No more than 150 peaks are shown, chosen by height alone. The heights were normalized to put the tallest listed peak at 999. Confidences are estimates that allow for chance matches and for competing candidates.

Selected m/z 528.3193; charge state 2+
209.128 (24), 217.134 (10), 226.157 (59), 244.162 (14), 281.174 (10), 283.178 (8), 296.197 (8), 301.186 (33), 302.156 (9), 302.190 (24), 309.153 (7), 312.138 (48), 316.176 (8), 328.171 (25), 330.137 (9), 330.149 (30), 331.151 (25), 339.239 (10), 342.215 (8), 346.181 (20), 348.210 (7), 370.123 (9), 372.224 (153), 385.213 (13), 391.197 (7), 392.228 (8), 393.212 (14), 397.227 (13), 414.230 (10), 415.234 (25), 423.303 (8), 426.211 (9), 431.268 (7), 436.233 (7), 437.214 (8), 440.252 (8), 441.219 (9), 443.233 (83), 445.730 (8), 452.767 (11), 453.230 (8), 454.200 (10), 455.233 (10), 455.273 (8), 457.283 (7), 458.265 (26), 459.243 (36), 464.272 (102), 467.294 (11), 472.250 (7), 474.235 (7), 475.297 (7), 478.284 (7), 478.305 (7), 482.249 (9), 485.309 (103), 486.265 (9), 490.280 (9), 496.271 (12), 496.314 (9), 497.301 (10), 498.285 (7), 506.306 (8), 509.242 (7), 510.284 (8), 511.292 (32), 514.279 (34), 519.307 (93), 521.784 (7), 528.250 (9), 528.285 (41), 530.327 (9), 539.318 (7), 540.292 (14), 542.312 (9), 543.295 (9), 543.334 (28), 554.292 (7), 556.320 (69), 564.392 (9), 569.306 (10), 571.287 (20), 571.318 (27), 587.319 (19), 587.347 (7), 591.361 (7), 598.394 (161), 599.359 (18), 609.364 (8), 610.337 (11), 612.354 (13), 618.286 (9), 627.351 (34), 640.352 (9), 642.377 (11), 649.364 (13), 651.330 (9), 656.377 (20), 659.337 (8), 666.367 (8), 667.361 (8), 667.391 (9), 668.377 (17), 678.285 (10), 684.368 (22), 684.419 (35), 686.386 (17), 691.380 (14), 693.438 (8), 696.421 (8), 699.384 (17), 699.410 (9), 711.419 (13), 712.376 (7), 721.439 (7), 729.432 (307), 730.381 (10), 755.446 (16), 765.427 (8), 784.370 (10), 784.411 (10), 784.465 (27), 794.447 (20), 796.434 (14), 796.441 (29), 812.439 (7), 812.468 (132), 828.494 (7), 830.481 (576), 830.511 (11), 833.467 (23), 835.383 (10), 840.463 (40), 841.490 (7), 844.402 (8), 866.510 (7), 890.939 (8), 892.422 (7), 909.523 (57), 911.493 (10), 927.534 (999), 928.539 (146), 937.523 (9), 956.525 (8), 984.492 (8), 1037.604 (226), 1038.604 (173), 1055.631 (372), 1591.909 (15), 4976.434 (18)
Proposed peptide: KPTMLLAGPK
Estimated probability: 0.99
Close rivals: n/a
PTMs: none
Formula: C48H86N12O12S
Theoretical neutral mass: 1054.6209 Da
Matched intensity: 67%
Cleavages seen: 9 of 9
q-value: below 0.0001
Neutral mass: 1054.624 Da
Labelled peaks: y9 at 927.534; y8 at 830.481; prec at 1055.631; y7 at 729.432; y6 at 598.394; y4 at 372.224; y9 13C at 928.539; b8 at 812.468; y5 at 485.309; y9^2 at 464.272; prec-H2O^2 at 519.307; internal-PTML at 443.233; internal-PTMLL at 556.320; b2 at 226.157; b9 at 909.523; internal-PTM-H2O at 312.138; b6 at 684.419; internal-PTMLLA at 627.351; y3 at 301.186; internal-PTM at 330.149; internal-TML-H2O at 328.171; b2-NH3 at 209.128; internal-TML at 346.181; b7 at 755.446; y2 at 244.162; b6-NH3 at 667.391; b4-NH3 at 441.219; y3-H2O at 283.178

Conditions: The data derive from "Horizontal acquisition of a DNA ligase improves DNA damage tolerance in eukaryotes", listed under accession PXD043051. Organism: Adineta vaga. Sample details: material: whole animal soluble protein extract. Proteins were cut into peptides with trypsin. Instrument used: timsTOF Pro.